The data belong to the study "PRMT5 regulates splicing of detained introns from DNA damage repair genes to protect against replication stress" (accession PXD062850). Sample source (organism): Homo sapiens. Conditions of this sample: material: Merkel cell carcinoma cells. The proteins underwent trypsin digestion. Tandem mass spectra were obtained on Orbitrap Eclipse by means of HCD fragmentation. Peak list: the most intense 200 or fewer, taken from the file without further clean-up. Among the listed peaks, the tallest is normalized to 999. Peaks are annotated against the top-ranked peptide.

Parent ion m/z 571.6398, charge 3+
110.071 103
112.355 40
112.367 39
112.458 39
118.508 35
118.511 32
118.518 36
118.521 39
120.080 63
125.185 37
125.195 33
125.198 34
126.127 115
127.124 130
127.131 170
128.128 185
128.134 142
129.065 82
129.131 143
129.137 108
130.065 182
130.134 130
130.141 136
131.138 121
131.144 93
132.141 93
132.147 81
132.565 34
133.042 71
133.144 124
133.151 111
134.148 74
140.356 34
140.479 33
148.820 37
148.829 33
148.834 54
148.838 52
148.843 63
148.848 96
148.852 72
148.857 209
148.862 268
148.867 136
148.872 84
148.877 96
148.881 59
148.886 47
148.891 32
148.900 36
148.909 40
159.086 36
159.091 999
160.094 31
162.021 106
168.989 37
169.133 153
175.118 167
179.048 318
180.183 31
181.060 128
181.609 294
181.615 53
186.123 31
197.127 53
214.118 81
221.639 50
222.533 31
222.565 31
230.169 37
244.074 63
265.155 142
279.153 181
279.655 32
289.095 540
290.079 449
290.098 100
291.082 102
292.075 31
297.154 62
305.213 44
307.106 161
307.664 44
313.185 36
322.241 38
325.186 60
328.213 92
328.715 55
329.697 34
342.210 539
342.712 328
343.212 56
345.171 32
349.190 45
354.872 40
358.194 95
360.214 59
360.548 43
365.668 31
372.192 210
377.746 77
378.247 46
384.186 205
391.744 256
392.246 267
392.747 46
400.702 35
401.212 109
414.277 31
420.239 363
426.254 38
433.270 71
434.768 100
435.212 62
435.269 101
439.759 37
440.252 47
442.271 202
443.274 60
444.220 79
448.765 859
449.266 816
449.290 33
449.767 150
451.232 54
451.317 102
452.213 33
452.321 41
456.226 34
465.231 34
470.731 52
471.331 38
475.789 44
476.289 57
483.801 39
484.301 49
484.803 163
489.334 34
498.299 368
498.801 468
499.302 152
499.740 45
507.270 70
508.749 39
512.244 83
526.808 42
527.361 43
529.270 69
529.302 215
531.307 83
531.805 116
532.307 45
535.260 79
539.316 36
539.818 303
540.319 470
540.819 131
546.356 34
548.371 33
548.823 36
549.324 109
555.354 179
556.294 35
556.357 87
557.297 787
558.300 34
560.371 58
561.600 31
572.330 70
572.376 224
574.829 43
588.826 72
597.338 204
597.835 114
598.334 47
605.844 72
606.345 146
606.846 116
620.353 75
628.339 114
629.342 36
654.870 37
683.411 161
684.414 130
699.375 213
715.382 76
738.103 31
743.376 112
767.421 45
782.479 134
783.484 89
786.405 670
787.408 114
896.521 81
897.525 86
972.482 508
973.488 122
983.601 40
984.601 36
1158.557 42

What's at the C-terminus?
Cysteine, i.e. C.

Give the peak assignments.
448.765,b5²⁺
449.266,b5²⁺ 13C
289.095,y2-H2O
342.210,b3²⁺
290.079,y2-NH3
498.299,b6²⁺
342.712,b3²⁺ 13C
179.048,y1
539.818,b7-H2O²⁺
391.744,b4²⁺
442.271,b1
128.128,reporter ion
555.354,b2
127.131,reporter ion
683.411,b3
307.106,y2
449.767,b5²⁺ 13C2
129.131,reporter ion
128.134,reporter ion
130.141,reporter ion
782.479,b4
684.414,b3 13C
127.124,reporter ion
130.134,reporter ion
133.144,reporter ion
131.138,reporter ion
126.127,reporter ion
133.151,reporter ion
129.137,reporter ion
110.071,Imm-H
291.082,y2-NH3 13C
290.098,y2-H2O 13C
132.141,reporter ion
131.144,reporter ion
783.484,b4 13C
556.357,b2 13C
897.525,b5 13C
896.521,b5
132.147,reporter ion
134.148,reporter ion
605.844,b8²⁺
133.042,Imm-C(cam)
325.186,int PVQ
443.274,b1 13C
343.212,b3²⁺ 13C2
221.639,b1²⁺
440.252,b5-NH3²⁺
305.213,intact tag
527.361,a2
1158.557,y10
439.759,b5-H2O²⁺
548.823,b7²⁺
313.185,int VNV
414.277,a1

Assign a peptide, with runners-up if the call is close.
[TMTpro]-HLQVNVTNPVQC[Carbamidomethyl]
Certainty: 0.99
Lower-ranked matches: nothing close

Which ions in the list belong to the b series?
b1, b2, b3, b4, b5, b6, b7 and b8.

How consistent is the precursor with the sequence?
Using the theoretical m/z of 571.6406, one obtains an error of -1.4 ppm.

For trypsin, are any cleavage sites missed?
There are none.

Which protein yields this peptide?
Unconventional myosin-Id (MYO1D, O94832), residues 959 to 970.